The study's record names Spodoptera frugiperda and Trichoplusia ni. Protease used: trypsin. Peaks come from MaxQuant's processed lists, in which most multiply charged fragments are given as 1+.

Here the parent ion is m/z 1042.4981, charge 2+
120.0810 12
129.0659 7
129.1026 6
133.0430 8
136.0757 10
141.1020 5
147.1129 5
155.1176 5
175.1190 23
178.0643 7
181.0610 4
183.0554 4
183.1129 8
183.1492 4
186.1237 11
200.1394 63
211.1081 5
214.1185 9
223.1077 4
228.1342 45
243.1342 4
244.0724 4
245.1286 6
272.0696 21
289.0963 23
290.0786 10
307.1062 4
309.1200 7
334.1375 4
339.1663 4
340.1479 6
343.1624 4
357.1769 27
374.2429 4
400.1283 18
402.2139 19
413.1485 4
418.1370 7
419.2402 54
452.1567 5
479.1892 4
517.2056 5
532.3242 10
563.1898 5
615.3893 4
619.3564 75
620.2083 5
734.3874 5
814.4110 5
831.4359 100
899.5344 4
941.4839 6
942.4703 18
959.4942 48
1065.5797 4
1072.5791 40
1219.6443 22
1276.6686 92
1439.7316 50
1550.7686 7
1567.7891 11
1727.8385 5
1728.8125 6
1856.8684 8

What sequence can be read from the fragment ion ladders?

The neutral mass calculated from the precursor m/z 1042.4981 and charge 2+ is 2082.982 Da.

The y series goes from the C-terminus, and its starting value is water plus a proton (19.018):
y1 175.1190: +156.1012 = R
y3 419.2402: +244.1212 = a mass that would fit F + P, or L/I + M
y4 532.3242: +113.0840 = L/I
y5 619.3564: +87.0322 = S
y6 734.3874: +115.0310 = D
y7 831.4359: +97.0485 = P
y8 959.4942: +128.0583 = Q
y9 1072.5791: +113.0849 = L/I
y10 1219.6443: +147.0652 = F
y11 1276.6686: +57.0243 = G
y12 1439.7316: +163.0630 = Y
y13 1567.7891: +128.0575 = Q
y15 1856.8684: +289.0793 = a mass that would fit C(+57.02) + E
The whole peptide (MH+) lies 227.12 above the last y ion, matching a mass that would fit A + R, or L/I + N, or Q + V

Start at 1.007 (a proton) and follow the b series from the N-terminus:
b2 228.1342: +227.1269 = a mass that would fit A + R, or L/I + N, or Q + V
b3 357.1769: +129.0427 = E
b4 517.2056: +160.0287 = C(+57.02)

These steps get as far as {227.1269}EC[Carbamidomethyl]QYGFLQPDSL{244.1212}R, leaving the gaps open. Each L may be isoleucine.

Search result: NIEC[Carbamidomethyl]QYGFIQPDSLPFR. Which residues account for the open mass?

- NI: calculated 227.127, observed 227.1269
- PF: calculated 244.121, observed 244.1212
Its calculated mass is 2082.983 Da, and the precursor gives 2082.982.

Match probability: 99%
Peak annotations: 831.4359 y7, 1276.6686 y11, 619.3564 y5, 200.1394 a2, 419.2402 y3, 1439.7316 y12, 959.4942 y8, 228.1342 b2, 1072.5791 y9, 357.1769 b3, 175.1190 y1, 289.0963 internal C[Carbamidomethyl]Q, 1219.6443 y10, 272.0696 internal EC[Carbamidomethyl]-H2O, 402.2139 y3-NH3, 400.1283 internal EC[Carbamidomethyl]Q-H2O, 942.4703 y8-NH3, 120.0810 Imm-F, 1567.7891 y13, 290.0786 internal EC[Carbamidomethyl], 136.0757 Imm-Y, 532.3242 y4, 133.0430 Imm-C(cam), 1856.8684 y15, 418.1370 internal EC[Carbamidomethyl]Q, 1550.7686 y13-NH3, 340.1479 b3-NH3, 941.4839 y8-H2O, 245.1286 internal PF, 814.4110 y7-NH3, 452.1567 internal C[Carbamidomethyl]QY, 211.1081 b2-NH3, 734.3874 y6, 517.2056 b4, 339.1663 b3-H2O, 243.1342 internal IE